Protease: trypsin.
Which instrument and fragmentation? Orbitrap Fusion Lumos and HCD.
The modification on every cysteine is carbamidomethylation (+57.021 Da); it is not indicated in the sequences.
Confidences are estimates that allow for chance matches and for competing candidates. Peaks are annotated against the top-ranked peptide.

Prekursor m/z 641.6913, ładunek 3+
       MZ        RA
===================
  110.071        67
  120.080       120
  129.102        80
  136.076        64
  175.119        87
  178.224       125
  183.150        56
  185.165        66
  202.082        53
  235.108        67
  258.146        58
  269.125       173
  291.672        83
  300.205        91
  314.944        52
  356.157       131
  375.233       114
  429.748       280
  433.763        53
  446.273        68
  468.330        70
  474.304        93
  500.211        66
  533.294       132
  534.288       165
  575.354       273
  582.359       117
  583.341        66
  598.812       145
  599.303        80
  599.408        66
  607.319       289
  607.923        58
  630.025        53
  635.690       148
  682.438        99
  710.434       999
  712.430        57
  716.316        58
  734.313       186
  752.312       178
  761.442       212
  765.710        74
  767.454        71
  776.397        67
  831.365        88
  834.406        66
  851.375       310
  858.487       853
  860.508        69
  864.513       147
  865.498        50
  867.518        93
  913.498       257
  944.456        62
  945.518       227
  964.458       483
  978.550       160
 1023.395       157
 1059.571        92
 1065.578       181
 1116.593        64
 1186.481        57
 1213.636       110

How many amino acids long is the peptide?
A total of 18 residues.

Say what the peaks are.
175.119 = y1 +R, 375.233 = y3 +SL, 474.304 = y4 +V, 575.354 = y5 +T, 858.487 = y7 +PW, 429.748 = y7++, 945.518 = y8 +S, 1059.571 = y9 +N, 1116.593 = y10 +G, 1213.636 = y11 +P, 607.319 = y11++, 468.330 = b4, 710.434 = b7 +GGQ, 864.513 = b9 +PG, 978.550 = b10 +N, 1065.578 = b11 +S, 533.294 = b11++, 598.812 = y11-NH3++, 682.438 = a7, 635.690 = parent-H2O+++, 202.082 = int(NS), 269.125 = int(PGN), 356.157 = int(PGNS)

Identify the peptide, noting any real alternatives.
LRVVGGQPGNSPWTVSLR
Estimated probability: 99%

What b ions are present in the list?
b4, b7, b9, b10 and b11.

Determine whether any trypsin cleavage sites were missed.
1 left uncut: after R2.

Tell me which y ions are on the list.
y1, y3, y4, y5, y7, y8, y9, y10 and y11.